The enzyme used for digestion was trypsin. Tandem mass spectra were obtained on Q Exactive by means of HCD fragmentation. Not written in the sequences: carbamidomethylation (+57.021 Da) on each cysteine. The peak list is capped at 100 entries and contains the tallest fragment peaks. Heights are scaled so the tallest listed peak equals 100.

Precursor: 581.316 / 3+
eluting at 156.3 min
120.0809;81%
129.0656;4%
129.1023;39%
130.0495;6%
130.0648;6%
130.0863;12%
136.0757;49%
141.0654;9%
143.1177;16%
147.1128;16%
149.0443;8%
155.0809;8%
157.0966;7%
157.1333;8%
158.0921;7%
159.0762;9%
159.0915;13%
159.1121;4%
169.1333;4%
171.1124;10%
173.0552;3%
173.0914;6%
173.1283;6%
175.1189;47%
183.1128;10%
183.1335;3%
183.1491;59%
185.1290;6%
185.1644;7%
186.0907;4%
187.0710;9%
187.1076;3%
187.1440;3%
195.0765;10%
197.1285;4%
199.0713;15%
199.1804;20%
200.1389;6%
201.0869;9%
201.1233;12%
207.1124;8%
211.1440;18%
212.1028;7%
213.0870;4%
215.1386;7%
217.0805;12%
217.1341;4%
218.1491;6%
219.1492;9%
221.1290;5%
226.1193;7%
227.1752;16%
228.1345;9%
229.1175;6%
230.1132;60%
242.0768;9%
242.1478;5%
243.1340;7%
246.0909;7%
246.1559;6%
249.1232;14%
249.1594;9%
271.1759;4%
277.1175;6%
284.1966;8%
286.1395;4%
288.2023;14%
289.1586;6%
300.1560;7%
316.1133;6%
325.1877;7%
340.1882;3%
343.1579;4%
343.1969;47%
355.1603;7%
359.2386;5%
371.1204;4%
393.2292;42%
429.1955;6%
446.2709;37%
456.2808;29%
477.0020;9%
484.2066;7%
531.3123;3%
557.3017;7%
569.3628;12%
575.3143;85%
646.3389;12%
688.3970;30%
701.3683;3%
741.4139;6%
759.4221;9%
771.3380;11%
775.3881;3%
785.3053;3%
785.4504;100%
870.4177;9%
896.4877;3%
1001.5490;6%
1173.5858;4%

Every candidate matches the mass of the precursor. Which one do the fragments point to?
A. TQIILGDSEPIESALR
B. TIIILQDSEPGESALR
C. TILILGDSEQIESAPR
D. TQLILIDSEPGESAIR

Final answer: A, TQIILGDSEPIESALR. Number of matched b and y ions: 13 for A, 6 for B, 2 for C and 10 for D.

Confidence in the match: high
Fragment assignments:
785.45 → y7
575.31 → y5
230.11 → b2
183.15 → internal PI-28
343.20 → b3
175.12 → y1
393.23 → y7^2+
446.27 → y4
688.40 → y6
456.28 → b4
199.18 → internal II-28
211.14 → internal PI
143.12 → internal LG-28
227.18 → internal II
199.07 → internal SE-18
288.20 → y2
217.08 → internal SE
569.36 → b5
171.11 → internal LG
159.08 → internal SA
141.07 → internal SA-18
157.13 → internal AL-28
284.20 → internal ILG
557.30 → y5-18
215.14 → internal IE-28
243.13 → internal IE
158.09 → y1-17
325.19 → b3-18
212.10 → b2-18
741.41 → b7
185.13 → internal AL
359.24 → y3
242.15 → internal QI
286.14 → internal LGD
213.09 → b2-17
271.18 → y2-17
896.49 → y8-18
340.19 → internal EPI
173.06 → internal GD